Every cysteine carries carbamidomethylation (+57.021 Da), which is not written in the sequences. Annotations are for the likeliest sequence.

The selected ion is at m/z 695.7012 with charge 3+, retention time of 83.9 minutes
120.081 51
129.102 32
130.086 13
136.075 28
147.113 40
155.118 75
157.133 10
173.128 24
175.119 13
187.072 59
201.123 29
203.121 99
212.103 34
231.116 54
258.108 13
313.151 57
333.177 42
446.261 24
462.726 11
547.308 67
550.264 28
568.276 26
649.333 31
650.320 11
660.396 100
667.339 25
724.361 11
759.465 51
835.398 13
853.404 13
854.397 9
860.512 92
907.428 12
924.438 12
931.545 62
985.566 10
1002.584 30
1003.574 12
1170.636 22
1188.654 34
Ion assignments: 129.102 y1-H2O, 130.086 y1-NH3, 147.113 y1, 173.128 internal TV-CO, 187.072 internal GE, 201.123 internal TV, 203.121 a2, 212.103 internal PN, 231.116 b2, 258.108 internal GEA, 313.151 internal PNT, 333.177 y3, 446.261 y4, 547.308 y5, 568.276 internal PNTPSA, 660.396 y6, 759.465 y7, 860.512 y8, 931.545 y9, 985.566 y10-NH3, 1002.584 y10, 1170.636 y12-H2O, 1188.654 y12
Match: VMPNTPSAVGEAATVITLGEK 0.99
Modified residues: none; Formula: C90H153N23O31S; Share of listed intensity explained: 74%; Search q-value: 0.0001; Protein match: Pyrroline-5-carboxylate reductase (LOC101261090, A0A3Q7FME1); Position in protein: 125-145; Organism: Solanum lycopersicum; Precursor neutral mass: 2084.082 Da; Stretches of unproven order: V1-M2, P3-V9, G10-E11, G19-E20

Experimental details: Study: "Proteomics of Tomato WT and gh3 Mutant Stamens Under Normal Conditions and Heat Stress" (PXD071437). The sample was taken from Solanum lycopersicum. Protease used: trypsin. Tandem mass spectra were obtained on Q Exactive.